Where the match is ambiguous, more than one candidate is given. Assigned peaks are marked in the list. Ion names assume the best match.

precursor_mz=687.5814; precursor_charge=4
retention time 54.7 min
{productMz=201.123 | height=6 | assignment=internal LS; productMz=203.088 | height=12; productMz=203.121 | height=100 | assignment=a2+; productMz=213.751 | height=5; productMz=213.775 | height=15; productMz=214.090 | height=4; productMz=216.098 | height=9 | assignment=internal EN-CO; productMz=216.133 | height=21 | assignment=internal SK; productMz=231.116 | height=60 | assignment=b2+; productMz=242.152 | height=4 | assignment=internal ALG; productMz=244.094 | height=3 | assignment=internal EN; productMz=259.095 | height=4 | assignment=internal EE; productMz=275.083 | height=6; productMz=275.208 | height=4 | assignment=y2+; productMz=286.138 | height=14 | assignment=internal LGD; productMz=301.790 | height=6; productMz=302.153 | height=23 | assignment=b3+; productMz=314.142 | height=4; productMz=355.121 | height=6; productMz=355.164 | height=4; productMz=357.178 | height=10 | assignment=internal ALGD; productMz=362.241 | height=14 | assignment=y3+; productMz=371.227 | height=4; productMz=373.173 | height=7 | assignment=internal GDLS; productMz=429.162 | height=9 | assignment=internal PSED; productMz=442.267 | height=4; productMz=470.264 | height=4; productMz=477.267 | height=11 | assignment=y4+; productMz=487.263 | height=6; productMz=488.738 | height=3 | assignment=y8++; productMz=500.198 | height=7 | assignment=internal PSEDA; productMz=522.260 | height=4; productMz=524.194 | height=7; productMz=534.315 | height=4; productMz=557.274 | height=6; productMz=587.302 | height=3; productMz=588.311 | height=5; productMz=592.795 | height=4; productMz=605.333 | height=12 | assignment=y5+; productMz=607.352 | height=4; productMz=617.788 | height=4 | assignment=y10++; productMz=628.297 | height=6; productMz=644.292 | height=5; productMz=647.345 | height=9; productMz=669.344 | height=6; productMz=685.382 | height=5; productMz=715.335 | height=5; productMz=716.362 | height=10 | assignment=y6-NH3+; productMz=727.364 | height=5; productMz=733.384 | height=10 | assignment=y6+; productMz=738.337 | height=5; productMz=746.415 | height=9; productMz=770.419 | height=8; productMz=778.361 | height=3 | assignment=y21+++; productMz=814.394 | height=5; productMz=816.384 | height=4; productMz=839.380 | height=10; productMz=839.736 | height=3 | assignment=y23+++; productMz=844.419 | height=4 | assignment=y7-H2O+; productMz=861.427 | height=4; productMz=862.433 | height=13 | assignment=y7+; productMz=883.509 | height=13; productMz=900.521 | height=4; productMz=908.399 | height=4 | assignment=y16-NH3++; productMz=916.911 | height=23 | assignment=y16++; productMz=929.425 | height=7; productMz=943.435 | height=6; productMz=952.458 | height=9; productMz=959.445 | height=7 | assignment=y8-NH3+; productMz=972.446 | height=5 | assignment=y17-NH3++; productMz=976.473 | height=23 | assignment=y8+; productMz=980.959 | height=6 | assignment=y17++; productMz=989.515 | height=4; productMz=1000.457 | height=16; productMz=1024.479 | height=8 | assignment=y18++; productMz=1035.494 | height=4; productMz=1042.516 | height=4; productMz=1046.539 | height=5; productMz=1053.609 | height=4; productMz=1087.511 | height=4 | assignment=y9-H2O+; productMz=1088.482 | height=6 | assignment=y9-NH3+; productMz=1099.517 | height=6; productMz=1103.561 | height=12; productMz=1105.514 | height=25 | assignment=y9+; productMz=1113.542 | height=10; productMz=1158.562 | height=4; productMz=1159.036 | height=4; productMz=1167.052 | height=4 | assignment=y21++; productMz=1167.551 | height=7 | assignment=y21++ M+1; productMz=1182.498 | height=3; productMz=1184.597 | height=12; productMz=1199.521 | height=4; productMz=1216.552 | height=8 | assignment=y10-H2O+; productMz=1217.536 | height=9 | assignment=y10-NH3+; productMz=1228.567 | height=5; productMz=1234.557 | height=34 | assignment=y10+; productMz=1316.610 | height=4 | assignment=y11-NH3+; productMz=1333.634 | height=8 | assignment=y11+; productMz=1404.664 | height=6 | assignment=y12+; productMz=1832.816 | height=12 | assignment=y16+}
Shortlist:
1) VMALGDLSKPSEDAVEENEQQDSKK | 99%
Mods: none
Molecular formula: C113H187N31O46S
Calculated mass: 2746.2967 Da
Protein match: Sodium/potassium/calcium exchanger 1 (Slc24a1, Q91WD8)
Measured neutral mass: 2746.296 Da
Order not shown by the fragments: V1-M2, G5-L7, P10-D13
Probably mixed in: TAVGGGWVSGASVAR/2 at m/z 687.86, with y7+ 647.345 | y8+ 746.415 | y10+ 989.515 | y11+ 1046.539 | y12+ 1103.561

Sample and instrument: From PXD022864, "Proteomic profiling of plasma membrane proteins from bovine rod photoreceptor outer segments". Species in the dataset: Bos taurus and Mus musculus. Digested with trypsin. Measured on Q Exactive HF (HCD).